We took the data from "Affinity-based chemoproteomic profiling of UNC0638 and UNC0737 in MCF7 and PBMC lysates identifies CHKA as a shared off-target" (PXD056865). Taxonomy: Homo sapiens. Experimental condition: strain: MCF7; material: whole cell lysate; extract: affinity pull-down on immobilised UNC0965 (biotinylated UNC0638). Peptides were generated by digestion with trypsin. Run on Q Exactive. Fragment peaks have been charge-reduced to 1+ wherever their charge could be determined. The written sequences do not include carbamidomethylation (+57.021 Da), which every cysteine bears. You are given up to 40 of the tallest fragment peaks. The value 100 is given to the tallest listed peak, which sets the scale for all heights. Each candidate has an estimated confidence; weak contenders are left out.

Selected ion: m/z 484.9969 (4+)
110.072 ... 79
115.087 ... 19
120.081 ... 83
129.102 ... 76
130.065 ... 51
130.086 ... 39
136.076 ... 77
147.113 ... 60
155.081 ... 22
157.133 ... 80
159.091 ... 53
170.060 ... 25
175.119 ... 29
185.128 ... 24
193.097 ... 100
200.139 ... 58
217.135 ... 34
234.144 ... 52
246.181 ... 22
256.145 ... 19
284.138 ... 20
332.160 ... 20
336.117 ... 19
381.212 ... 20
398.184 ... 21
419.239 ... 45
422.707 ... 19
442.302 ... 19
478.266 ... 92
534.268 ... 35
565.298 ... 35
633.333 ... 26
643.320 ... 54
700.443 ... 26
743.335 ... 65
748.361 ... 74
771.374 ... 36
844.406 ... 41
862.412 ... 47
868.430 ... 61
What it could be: {"ALGSHHTASPWNLSPFSK": "90%"}
Modifications: none
Backbone bonds with an ion: 7 of 17
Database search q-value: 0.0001
Protein match: Trans-acting T-cell-specific transcription factor GATA-3 (GATA3, P23771)
Location: 102-119
Taxon: Homo sapiens
Neutral mass: 1935.958 Da
Ion assignments:
110.072 ... 79 <imm. H>
115.087 ... 19 <?>
120.081 ... 83 <imm. F>
129.102 ... 76 <y1-H2O>
130.065 ... 51 <?>
130.086 ... 39 <y1-NH3>
136.076 ... 77 <?>
147.113 ... 60 <y1>
155.081 ... 22 <?>
157.133 ... 80 <a2>
159.091 ... 53 <imm. W>
170.060 ... 25 <?>
175.119 ... 29 <?>
185.128 ... 24 <b2>
193.097 ... 100 <?>
200.139 ... 58 <?>
217.135 ... 34 <?>
234.144 ... 52 <y2>
246.181 ... 22 <?>
256.145 ... 19 <int(PW-CO)>
284.138 ... 20 <int(PW)>
332.160 ... 20 <int(SPF)>
336.117 ... 19 <?>
381.212 ... 20 <y3>
398.184 ... 21 <int(PWN)>
419.239 ... 45 <?>
422.707 ... 19 <b9-H2O^2>
442.302 ... 19 <?>
478.266 ... 92 <y4>
534.268 ... 35 <?>
565.298 ... 35 <y5>
633.333 ... 26 <?>
643.320 ... 54 <?>
700.443 ... 26 <?>
743.335 ... 65 <?>
748.361 ... 74 <?>
771.374 ... 36 <?>
844.406 ... 41 <b9-H2O>
862.412 ... 47 <b9>
868.430 ... 61 <?>